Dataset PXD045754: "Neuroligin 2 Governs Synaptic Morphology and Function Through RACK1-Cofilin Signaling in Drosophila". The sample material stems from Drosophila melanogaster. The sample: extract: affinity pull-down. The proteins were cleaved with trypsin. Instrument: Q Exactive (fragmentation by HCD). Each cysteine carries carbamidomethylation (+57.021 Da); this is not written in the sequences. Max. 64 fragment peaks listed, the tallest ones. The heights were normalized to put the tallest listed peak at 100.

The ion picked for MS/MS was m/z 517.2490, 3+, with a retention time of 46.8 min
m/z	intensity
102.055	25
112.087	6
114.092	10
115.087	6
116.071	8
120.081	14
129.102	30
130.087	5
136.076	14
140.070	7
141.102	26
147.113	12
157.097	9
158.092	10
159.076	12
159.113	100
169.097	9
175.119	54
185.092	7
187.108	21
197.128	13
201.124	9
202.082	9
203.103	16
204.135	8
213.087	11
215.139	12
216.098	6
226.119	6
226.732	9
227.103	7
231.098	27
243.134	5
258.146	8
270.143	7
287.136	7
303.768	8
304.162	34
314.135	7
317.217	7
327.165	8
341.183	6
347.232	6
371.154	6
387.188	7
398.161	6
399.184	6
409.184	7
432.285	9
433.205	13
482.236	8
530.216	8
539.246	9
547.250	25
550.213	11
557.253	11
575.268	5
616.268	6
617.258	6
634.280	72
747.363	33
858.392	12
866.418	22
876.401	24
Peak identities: y1 (175.12), y2 (304.16), y3 (433.21), y4 (547.25), y5 (634.28), y6 (747.36), y7 (876.40), b2 (187.11), b6 (575.27), y1-NH3 (158.09), y2-NH3 (287.14), y4-NH3 (530.22), y5-H2O (616.27), y5-NH3 (617.26), y7-H2O (858.39), b2-H2O (169.10), b3-H2O (270.14), b4-H2O (399.18), b6-H2O (557.25), a2 (159.11), GV-CO internal (129.10), GV internal (157.10), TG internal (159.08), VT internal (201.12), SN internal (202.08), TE-CO internal (203.10), TE-H2O internal (213.09), EL-CO internal (215.14), TE internal (231.10), EL internal (243.13), TGV internal (258.15), ETGV internal (387.19), E immonium (102.06), R-NH3 immonium (112.09)
Putative peptide: SVTETGVELSNEER, probability 0.99
Error: -1.0 ppm
Bonds covered: 9 of 13
Measured neutral mass: 1548.725 Da